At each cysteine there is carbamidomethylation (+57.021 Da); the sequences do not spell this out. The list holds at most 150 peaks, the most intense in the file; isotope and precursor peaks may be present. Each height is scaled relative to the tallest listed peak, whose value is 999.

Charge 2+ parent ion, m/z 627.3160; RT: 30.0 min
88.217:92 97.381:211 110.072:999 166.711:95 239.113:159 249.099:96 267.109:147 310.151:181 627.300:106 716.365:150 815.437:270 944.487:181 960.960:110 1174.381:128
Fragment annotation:
m/z 716.365: y7
m/z 815.437: y8 +V
m/z 944.487: y9 +E
m/z 310.151: b3 +TAH
m/z 239.113: int(HE-CO)
m/z 249.099: int(HE-H2O)
m/z 267.109: int(HE)
m/z 110.072: imm H
Sequences that fit:
1. TAHEVNAASPTR, 90%
Modified residues: none
Molecular formula: C51H84N18O19
Calculated monoisotopic mass: 1252.6160 Da
Error: +1.1 ppm
Bond coverage: 3 of 11
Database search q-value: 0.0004
Observed mass: 1252.617 Da

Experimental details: Material from Chlamydomonas reinhardtii was analysed. Recorded for this sample: strain: M32; genotype: wild type; material: isolated cilia. enzyme=trypsin. Measured on Q Exactive HF (HCD).